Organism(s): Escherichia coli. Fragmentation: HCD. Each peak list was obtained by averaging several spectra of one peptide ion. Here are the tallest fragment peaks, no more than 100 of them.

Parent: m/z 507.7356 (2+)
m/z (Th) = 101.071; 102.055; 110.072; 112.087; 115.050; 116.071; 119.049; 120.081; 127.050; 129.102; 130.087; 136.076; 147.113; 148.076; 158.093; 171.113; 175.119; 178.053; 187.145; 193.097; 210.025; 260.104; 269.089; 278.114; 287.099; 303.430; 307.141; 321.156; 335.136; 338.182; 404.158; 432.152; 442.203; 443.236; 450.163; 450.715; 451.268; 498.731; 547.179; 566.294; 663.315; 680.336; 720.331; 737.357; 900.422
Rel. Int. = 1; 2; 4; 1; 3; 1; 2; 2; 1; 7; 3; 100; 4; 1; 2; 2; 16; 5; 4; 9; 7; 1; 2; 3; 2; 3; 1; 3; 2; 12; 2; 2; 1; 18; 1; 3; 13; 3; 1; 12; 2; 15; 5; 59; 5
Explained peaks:
ion	m/z
y1 +R	175.119
y2 +Y	338.182
y3 +I	451.268
y4 +D	566.294
y5 +N	680.336
y6 +G	737.357
y7 +Y	900.422
y7(2+)	450.715
b2 +GG	115.050
b3 +Y	278.114
b4 +G	335.136
y1-NH3	158.093
y2-NH3	321.156
y5-NH3	663.315
y6-NH3	720.331
y7-NH3(2+)	442.203
b3-H2O	260.104
b5-NH3	432.152
b6-NH3	547.179
a4	307.141
precursor-H2O(2+)	498.731
int(GND)	287.099
int(YGND)	450.163
immonium R-NH3	112.087
immonium Y	136.076
Rank 1: GGYGNDIYR
Match probability: 99%
Modified residues: none
Chemical formula: C44H63N13O15
Calculated mass: 1013.4567 Da
Intensity explained: 77%
Bond coverage: 7 of 8